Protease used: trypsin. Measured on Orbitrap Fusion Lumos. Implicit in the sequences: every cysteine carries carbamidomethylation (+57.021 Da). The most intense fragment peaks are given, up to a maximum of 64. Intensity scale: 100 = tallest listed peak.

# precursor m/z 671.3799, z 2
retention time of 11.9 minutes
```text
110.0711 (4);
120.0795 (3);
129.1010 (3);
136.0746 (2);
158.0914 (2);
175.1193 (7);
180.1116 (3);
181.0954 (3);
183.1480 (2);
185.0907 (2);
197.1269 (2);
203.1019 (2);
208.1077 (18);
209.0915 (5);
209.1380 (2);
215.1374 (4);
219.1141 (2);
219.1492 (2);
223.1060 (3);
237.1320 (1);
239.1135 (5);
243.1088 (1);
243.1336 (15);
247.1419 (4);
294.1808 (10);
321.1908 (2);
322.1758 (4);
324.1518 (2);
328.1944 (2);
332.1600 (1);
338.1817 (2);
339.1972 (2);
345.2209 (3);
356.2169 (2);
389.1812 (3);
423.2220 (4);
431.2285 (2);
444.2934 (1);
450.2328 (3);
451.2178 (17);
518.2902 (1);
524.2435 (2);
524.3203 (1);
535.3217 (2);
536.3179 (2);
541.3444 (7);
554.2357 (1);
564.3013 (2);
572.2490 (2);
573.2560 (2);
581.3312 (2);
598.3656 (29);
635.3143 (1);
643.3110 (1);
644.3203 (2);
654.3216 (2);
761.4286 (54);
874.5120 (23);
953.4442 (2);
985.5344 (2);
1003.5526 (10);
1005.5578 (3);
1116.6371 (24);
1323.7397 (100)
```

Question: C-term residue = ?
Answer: Arginine, i.e. R.

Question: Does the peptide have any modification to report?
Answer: None to report.

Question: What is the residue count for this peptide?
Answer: The peptide is 12 residues long.

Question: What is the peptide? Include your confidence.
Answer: {"QPIEIYGPVGLR": 0.99}

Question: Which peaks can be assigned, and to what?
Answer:
mz,ion
136.07,immonium Y
158.09,y(1)-NH3
175.12,y(1)
197.13,PV internal
208.11,b(2)-H2O
209.09,b(2)-NH3
215.14,IE-CO internal
243.13,IE internal
321.19,b(3)-H2O
322.18,b(3)-NH3
328.19,y(3)-NH3
339.20,b(3)
345.22,y(3)
356.22,IEI internal
431.23,IYGP internal
444.29,y(4)
450.23,b(4)-H2O
451.22,b(4)-NH3
524.32,y(5)-NH3
541.34,y(5)
564.30,b(5)-NH3
581.33,b(5)
598.37,y(6)
761.43,y(7)
874.51,y(8)
985.53,y(9)-H2O
1003.55,y(9)
1116.64,y(10)

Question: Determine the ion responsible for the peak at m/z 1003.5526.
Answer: That's y(9) at m/z 1003.5526, in other words the last 9 residues (EIYGPVGLR), charge 1+.